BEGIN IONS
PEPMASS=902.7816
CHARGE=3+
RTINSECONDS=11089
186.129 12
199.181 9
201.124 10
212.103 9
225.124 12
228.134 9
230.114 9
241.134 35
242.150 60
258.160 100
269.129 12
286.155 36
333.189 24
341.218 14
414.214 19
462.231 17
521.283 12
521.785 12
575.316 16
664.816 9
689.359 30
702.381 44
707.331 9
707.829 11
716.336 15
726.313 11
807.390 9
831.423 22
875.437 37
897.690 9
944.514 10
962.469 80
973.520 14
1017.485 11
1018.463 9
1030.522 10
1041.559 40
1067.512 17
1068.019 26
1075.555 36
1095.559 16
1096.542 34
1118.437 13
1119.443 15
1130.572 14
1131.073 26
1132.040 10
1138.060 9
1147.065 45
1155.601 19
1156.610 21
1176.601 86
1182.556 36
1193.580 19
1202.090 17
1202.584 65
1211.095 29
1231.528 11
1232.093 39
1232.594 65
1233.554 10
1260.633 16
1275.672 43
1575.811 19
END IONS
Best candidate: WVQTGSFTSHSNVVTLSWNLEGTR (99%)
PTMs: none; Bonds covered: 14 of 23; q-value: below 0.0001; Protein match: Uncharacterized protein DmX (Rbcn-3A, Q24593); Position in protein: 103-126; Neutral mass: 2705.323 Da; Residues the ladder does not order: G5-H10, S11-V13, G22-R24
Fragment assignments: 258.16 (a2); 1176.60 (y10); 962.47 (y8); 1202.58 (y22-NH3++); 1147.07 (y21++); 1275.67 (y11); 875.44 (y7); 286.16 (b2); 1075.56 (y9); 1096.54 (y20++); 689.36 (y6); 1211.10 (y22++); 333.19 (y3); 414.21 (b3); 1575.81 (y14); 1202.09 (y22-H2O++); 462.23 (y4); 575.32 (y5); 1260.63 (y23++); 716.34 (b13++); 707.83 (b13-NH3++); 201.12 (internal VT); 212.10 (internal QT-H2O); 707.33 (b13-H2O++); 228.13 (internal VQ); 1138.06 (y21-H2O++); 230.11 (internal QT); 807.39 (b15-H2O++)

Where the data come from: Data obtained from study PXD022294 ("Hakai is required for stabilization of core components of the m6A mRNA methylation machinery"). Source organism: Drosophila melanogaster. Recorded for this sample: strain: S2R+; material: cells; genotype: control knockdown (lacZ dsRNA). The protease used was trypsin. MS2 spectra: HCD, acquired on Q Exactive Plus.